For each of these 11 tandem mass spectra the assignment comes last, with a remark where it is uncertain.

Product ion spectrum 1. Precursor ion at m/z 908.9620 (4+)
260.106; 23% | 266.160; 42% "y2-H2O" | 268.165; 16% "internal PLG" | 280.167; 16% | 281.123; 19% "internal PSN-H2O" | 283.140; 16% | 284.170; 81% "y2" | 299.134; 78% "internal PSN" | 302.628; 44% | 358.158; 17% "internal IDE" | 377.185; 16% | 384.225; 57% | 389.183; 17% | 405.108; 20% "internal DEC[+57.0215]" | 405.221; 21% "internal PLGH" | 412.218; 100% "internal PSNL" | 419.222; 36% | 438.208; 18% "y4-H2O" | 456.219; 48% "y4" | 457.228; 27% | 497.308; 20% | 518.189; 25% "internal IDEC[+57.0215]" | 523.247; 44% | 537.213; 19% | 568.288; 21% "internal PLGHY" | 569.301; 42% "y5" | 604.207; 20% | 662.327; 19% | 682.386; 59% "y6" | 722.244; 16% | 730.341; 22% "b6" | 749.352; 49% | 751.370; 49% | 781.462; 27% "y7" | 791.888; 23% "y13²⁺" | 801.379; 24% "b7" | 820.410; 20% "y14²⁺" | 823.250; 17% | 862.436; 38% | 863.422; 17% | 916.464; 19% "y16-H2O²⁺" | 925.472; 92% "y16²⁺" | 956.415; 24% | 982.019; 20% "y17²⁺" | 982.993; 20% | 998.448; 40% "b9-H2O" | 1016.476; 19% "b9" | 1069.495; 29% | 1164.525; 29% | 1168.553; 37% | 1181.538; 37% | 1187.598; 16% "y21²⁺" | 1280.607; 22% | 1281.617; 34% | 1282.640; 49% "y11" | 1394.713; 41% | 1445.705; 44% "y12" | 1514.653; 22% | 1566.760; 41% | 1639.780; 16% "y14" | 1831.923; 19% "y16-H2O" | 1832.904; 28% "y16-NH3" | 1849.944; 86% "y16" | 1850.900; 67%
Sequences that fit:
- VIIDEC[+57.0215]AQSIEPSNLIPLGHYC[+57.0215]NNLVLIGDHK selected as M+1, 85%
- anything else, 15%
Modifications: carbamidomethylation on C6 and carbamidomethylation on C22 | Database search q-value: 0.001 | Observed mass: 3631.819 Da (M+1 peak)

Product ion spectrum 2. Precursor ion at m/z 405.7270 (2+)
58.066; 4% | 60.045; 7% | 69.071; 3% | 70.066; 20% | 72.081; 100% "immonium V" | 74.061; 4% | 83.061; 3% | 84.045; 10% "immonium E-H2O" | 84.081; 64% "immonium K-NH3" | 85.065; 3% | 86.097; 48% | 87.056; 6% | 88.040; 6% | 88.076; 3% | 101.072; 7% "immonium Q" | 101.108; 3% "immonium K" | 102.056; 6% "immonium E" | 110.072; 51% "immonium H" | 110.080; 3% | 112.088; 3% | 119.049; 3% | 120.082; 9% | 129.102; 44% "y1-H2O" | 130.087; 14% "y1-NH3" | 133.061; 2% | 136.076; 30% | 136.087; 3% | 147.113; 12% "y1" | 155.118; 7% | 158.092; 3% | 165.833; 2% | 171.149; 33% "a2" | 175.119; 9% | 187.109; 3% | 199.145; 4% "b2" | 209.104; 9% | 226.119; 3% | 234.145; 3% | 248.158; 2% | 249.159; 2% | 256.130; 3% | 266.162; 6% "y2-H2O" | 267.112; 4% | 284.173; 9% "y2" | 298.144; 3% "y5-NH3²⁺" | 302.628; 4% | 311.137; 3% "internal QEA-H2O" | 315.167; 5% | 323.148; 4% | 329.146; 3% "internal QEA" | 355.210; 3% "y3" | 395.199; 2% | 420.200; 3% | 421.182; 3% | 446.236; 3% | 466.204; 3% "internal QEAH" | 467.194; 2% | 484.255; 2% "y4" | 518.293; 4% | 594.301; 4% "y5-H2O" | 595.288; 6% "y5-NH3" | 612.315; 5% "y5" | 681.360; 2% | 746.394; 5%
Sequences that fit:
- VVQEAHK, 85%
- anything else, 15%
Modifications: none | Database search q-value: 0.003 | Observed mass: 809.439 Da

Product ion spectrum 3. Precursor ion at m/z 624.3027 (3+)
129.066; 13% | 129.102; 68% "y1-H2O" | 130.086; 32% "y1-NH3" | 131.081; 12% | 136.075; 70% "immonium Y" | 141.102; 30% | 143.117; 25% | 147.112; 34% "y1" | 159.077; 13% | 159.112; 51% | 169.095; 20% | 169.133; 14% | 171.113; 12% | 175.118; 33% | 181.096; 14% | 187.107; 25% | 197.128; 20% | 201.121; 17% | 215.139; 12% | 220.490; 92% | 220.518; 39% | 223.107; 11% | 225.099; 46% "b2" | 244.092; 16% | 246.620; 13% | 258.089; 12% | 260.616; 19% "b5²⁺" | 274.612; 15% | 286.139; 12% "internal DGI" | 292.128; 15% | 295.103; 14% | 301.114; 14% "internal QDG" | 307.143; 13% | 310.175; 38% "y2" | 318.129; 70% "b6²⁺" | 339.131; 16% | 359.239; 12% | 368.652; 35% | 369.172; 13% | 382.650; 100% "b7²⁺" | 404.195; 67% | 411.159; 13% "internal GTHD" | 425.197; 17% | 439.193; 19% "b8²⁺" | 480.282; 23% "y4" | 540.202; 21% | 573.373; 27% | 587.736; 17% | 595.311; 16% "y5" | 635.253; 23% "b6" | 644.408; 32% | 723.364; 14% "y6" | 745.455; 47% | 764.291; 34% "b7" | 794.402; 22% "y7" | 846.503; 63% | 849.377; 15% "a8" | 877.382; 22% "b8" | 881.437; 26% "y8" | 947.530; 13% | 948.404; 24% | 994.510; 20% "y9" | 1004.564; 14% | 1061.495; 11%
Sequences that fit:
- SHGTHDELLSAQDGIYK, 99%
Modifications: none | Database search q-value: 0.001 | Observed mass: 1869.886 Da

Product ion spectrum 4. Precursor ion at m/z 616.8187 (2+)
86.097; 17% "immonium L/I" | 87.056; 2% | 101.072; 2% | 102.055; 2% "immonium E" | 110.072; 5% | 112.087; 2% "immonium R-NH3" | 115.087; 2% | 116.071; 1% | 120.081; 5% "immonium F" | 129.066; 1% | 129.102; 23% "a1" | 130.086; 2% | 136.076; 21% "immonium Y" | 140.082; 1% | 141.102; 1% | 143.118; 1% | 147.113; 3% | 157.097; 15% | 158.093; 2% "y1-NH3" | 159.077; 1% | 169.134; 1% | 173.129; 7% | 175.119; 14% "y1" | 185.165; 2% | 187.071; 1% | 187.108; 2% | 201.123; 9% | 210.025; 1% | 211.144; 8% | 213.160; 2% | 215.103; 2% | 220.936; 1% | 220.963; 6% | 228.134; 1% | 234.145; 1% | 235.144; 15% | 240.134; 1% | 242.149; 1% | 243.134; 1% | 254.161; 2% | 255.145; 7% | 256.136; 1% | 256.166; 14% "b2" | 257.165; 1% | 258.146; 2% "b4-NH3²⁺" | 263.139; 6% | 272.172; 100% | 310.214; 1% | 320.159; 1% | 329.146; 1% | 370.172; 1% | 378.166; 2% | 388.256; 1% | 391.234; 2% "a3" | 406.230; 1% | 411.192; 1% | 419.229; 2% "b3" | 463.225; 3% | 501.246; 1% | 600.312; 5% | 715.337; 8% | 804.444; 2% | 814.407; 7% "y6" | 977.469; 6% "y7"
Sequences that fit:
- K[+27.9949]VYIYEFSR, 50%
- anything else, 50%
Observed mass: 1231.623 Da

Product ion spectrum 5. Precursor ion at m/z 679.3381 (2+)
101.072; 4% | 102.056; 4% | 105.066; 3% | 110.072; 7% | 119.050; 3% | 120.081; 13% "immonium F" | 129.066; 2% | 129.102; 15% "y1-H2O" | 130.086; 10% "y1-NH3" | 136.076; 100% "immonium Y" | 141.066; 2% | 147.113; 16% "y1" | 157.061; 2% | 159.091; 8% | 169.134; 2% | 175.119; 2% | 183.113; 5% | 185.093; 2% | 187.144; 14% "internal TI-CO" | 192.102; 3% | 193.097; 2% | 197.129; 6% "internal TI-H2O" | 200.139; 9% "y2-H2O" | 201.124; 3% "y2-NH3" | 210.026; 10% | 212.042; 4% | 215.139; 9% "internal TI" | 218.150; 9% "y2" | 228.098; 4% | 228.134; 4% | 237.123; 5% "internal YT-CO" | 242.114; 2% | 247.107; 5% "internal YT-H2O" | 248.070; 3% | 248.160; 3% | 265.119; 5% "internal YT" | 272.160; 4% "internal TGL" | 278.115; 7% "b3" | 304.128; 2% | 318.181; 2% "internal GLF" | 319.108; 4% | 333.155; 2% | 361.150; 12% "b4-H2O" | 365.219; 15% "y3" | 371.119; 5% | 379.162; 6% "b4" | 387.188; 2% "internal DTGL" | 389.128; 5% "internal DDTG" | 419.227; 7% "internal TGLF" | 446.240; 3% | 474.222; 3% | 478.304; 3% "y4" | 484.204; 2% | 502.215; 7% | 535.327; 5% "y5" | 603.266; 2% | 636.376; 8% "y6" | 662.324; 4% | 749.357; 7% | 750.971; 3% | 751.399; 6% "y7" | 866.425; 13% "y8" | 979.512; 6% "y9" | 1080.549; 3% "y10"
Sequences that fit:
- GGYTIDDTGLFAK, 99%
Modifications: none | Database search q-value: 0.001 | Observed mass: 1356.662 Da

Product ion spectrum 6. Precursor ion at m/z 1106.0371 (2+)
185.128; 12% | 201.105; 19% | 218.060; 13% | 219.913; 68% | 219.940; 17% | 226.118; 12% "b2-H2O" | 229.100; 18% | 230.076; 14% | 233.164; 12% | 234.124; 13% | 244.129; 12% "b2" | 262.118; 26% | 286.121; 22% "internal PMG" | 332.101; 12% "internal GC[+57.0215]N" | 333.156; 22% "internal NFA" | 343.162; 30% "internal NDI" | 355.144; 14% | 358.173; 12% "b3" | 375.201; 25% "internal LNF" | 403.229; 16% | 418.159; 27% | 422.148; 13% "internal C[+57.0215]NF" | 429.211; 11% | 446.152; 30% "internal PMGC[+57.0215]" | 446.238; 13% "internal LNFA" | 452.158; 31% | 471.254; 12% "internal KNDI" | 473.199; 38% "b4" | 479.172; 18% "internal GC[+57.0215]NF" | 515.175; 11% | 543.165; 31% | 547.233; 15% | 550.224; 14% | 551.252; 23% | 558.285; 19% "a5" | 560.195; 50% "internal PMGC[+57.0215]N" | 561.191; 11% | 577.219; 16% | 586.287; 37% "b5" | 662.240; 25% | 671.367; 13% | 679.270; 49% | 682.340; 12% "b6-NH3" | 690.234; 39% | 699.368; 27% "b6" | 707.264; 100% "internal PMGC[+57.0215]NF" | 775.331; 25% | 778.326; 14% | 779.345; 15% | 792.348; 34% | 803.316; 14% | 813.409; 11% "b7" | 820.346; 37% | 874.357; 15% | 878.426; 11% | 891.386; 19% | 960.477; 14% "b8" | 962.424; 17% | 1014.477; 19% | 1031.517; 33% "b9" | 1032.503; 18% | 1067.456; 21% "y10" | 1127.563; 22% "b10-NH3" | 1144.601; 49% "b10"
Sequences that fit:
- DKNDILNFAIPMGC[+57.0215]NFIAAS, 90%
Modifications: carbamidomethylation on C14 | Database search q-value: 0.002 | Observed mass: 2210.060 Da

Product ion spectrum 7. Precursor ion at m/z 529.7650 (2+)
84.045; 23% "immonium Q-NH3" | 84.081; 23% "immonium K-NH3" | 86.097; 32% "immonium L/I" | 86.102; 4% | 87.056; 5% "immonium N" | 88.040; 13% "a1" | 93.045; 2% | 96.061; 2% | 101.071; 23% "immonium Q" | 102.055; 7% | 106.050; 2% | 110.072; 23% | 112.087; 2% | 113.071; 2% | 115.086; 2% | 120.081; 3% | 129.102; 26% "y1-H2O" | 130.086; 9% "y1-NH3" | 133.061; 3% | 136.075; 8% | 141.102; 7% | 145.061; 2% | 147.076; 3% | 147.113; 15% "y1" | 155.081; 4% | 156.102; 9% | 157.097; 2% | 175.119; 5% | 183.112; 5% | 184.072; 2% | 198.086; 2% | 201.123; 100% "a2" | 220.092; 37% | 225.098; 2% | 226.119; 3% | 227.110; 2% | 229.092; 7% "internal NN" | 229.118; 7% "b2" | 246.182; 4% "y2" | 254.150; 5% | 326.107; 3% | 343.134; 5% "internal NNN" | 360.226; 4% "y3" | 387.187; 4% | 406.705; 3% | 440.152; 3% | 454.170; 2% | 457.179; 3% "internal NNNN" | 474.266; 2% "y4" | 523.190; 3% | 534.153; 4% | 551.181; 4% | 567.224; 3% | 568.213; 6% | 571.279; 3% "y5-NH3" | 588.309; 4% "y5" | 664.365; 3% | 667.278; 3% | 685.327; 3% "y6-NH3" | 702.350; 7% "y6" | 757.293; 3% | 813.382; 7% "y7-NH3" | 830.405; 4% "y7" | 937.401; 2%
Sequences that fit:
- DIQNNNNVK, 99%
Modifications: none | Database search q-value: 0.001 | Observed mass: 1057.515 Da

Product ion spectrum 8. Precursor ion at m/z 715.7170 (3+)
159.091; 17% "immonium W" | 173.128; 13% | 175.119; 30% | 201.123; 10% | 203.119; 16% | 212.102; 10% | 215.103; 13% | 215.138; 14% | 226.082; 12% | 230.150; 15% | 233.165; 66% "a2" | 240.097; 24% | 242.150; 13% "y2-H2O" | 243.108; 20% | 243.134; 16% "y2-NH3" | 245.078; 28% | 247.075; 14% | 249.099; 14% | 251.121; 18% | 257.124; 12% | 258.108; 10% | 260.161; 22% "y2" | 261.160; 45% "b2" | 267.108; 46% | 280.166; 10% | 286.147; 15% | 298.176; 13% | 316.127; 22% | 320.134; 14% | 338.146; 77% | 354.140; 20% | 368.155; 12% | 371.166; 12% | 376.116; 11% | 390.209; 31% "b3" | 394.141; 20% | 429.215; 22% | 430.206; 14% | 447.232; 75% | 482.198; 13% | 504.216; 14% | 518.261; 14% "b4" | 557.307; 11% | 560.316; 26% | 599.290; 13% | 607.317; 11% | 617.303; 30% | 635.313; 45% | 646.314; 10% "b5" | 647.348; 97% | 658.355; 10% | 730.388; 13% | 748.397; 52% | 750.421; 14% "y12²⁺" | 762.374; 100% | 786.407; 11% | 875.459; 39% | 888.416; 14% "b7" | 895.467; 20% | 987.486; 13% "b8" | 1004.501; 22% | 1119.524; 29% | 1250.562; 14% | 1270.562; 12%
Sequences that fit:
- FLEQQNQVLQTKWELLQ, 75%
- anything else, 25%
Observed mass: 2144.129 Da

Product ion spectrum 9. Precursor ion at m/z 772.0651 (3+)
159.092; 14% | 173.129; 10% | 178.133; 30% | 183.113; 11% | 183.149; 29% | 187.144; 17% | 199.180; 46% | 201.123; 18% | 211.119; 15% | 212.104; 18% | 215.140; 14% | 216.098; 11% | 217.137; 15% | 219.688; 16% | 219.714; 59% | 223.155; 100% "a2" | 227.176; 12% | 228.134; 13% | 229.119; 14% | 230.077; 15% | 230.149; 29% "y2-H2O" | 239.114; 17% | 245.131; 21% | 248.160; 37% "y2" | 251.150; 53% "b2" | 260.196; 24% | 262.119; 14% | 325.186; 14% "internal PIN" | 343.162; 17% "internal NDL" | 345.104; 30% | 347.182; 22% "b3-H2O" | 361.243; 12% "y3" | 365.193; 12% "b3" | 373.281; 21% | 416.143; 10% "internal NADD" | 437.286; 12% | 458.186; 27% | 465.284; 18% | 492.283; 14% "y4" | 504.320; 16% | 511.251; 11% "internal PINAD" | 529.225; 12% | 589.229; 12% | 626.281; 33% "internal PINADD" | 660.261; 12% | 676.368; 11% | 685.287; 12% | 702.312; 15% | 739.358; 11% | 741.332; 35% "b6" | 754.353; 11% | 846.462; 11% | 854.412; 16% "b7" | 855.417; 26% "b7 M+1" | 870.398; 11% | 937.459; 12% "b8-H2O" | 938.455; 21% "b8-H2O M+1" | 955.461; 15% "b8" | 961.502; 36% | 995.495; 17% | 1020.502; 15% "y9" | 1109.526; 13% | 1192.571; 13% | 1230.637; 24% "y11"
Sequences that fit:
- HINFNDLTKPINADDIMITK selected as M+1, 70%
- anything else, 30%
Observed mass: 2313.173 Da (M+1 peak)

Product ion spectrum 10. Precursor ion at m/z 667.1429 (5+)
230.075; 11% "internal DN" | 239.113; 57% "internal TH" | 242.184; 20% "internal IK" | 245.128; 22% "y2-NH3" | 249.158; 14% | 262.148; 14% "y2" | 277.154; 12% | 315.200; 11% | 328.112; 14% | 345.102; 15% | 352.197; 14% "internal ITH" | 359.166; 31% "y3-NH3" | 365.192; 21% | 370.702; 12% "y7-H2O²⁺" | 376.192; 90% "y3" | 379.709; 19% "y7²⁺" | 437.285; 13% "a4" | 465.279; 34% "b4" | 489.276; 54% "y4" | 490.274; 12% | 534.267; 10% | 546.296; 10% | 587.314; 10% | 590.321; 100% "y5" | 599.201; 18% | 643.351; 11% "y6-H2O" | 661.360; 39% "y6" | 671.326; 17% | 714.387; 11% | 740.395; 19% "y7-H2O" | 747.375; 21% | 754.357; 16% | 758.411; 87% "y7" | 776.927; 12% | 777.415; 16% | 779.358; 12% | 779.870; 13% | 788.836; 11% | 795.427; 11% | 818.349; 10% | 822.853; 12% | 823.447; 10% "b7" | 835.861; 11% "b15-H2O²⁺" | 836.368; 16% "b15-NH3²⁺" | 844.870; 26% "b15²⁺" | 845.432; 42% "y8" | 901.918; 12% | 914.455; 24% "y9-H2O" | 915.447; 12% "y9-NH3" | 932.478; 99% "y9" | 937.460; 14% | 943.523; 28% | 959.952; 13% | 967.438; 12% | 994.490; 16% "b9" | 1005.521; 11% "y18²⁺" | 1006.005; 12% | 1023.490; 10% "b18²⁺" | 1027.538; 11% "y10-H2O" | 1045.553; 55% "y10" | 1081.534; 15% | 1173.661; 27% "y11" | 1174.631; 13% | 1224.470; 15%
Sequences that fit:
- IITHPNFNGNTLDNDIMLIKLSSPATLNSR and a sodium ion in place of a proton (+21.982 Da), position not fixed by the fragments, 90%
Observed mass: 3330.678 Da

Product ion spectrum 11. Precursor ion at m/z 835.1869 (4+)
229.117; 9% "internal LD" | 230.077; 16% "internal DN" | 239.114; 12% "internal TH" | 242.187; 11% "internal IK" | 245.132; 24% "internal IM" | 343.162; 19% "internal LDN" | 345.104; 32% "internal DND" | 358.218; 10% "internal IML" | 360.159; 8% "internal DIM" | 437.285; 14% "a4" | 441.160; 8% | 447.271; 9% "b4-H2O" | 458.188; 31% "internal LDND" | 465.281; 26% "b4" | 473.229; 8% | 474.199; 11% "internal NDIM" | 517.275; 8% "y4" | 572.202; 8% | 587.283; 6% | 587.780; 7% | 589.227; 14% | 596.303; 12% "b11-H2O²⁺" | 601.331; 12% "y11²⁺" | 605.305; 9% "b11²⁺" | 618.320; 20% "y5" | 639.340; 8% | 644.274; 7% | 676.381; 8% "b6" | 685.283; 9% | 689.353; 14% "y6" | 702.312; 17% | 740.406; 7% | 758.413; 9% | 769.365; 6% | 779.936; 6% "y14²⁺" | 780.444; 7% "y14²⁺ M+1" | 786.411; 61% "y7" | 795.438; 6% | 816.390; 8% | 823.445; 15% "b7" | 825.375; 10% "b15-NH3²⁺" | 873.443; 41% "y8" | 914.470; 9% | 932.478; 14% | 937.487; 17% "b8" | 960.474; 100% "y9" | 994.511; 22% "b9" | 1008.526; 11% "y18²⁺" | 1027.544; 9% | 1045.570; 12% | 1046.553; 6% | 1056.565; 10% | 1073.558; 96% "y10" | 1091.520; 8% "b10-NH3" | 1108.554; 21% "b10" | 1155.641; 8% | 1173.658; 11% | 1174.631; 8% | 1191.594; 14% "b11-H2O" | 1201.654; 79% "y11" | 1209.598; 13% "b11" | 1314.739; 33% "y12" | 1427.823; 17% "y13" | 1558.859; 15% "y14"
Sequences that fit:
- IITHPNFNGNTLDNDIMLIKLSSPATLNS[+27.9949]R, 80%
- anything else, 20%
Observed mass: 3336.718 Da

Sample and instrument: Biological source: Plasmodium falciparum 3D7. Interaction partners of the Plasmodium falciparum RING-box protein Rbx1 were identified by Myc-Trap immunoprecipitation from parasites episomally expressing myc-tagged PfRbx1. Wild type D10 parasites processed the same way served as the control, with three experiments each. Recorded for this sample: genotype: episomal PfRbx1-myc expression; treatment: Myc-Trap immunoprecipitation; extract: anti-Myc immunoprecipitate eluate. The protease used was trypsin. Mass spectrometer: Q Exactive HF. Fragmentation method: HCD.